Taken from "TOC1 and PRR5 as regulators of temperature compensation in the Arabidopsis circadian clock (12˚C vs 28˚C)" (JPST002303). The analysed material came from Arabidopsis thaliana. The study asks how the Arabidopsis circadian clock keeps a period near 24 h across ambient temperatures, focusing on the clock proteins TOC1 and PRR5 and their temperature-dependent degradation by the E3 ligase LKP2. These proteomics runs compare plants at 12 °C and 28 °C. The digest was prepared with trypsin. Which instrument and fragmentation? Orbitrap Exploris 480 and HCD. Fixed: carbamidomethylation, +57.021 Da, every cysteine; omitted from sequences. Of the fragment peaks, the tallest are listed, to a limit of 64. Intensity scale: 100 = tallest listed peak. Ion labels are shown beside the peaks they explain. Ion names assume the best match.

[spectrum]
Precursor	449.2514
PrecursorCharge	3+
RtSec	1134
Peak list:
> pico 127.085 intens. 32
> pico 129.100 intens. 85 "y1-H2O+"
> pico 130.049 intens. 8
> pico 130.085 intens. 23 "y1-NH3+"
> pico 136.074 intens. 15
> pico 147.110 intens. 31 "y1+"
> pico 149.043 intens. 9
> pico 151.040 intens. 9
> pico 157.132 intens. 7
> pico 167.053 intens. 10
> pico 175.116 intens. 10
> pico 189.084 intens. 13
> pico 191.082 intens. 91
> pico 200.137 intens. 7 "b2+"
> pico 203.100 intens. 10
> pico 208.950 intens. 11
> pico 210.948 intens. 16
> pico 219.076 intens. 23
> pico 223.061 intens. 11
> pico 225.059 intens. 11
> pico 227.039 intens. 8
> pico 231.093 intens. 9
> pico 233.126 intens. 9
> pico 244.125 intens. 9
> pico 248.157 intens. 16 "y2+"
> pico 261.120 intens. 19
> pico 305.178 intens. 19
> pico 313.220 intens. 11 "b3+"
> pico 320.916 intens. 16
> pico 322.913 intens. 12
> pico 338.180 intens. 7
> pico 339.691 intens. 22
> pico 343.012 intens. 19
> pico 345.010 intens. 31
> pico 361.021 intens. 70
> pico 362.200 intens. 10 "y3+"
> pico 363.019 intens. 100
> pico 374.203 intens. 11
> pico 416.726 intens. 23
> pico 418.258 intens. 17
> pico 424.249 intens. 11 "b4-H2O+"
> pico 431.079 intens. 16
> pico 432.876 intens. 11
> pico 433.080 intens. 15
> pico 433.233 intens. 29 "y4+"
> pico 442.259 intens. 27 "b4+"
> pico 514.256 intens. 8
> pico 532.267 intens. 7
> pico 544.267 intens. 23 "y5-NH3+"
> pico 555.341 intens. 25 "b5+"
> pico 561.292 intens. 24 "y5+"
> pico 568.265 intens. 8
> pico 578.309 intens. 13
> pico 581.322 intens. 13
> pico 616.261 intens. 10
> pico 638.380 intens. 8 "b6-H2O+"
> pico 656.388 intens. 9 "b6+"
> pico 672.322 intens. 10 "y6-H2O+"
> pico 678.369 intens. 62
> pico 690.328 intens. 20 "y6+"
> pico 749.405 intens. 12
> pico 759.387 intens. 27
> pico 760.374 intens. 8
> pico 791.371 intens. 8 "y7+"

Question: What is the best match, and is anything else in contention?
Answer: {"KAIELTEQANTK": "confident, 99%"}
Probable second peptide in the scan: M[Oxidation]APYISAK, charge 2, m/z 448.73; its peaks: b2+ 219.08, y3+ 305.18, y4+ 418.26, y5+ 581.32, y6+ 678.37, y7+ 749.41